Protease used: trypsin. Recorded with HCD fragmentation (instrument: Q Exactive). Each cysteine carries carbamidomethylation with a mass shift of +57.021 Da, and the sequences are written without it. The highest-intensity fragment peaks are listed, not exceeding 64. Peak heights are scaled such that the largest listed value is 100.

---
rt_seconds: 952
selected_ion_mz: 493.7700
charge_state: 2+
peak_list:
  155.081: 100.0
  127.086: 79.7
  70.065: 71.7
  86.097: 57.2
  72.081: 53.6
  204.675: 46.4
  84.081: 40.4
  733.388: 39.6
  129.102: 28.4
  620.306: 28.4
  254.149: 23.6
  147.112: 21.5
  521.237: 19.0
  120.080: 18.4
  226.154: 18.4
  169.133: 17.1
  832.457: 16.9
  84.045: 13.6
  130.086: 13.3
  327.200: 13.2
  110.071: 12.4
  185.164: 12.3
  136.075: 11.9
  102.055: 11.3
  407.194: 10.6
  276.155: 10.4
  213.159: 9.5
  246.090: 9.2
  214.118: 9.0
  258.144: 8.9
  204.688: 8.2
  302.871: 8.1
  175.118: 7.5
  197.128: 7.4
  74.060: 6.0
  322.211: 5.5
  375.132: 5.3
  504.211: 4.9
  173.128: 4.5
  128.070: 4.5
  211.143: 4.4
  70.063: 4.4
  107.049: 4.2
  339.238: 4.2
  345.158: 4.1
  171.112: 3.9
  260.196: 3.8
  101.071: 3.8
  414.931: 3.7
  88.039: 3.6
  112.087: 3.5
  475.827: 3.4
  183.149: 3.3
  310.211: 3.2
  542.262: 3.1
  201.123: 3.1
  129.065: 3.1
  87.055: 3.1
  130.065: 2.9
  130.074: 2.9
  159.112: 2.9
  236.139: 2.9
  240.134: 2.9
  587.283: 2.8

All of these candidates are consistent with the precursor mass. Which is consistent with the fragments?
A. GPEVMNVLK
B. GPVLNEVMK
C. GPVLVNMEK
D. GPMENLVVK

C
Matched b and y ions per candidate: 4 for A, 6 for B, 9 for C and 3 for D.

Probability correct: 99%
What each peak is: 155.081 [b2], 127.086 [a2], 70.065 [P immonium], 86.097 [L/I immonium], 72.081 [V immonium], 84.081 [K-NH3 immonium], 733.388 [y6], 129.102 [y1-H2O], 620.306 [y5], 254.149 [b3], 147.112 [y1], 521.237 [y4], 226.154 [a3], 169.133 [int PV-CO], 832.457 [y7], 84.045 [E-H2O immonium], 130.086 [y1-NH3], 327.200 [int LVN], 185.164 [int VL-CO], 102.055 [E immonium], 407.194 [y3], 276.155 [y2], 213.159 [int VL], 246.090 [int NM], 214.118 [int VN], 258.144 [y2-H2O], 197.128 [int PV], 375.132 [int NME], 504.211 [y4-NH3], 345.158 [int VNM], 310.211 [int PVL], 87.055 [N immonium], 236.139 [b3-H2O]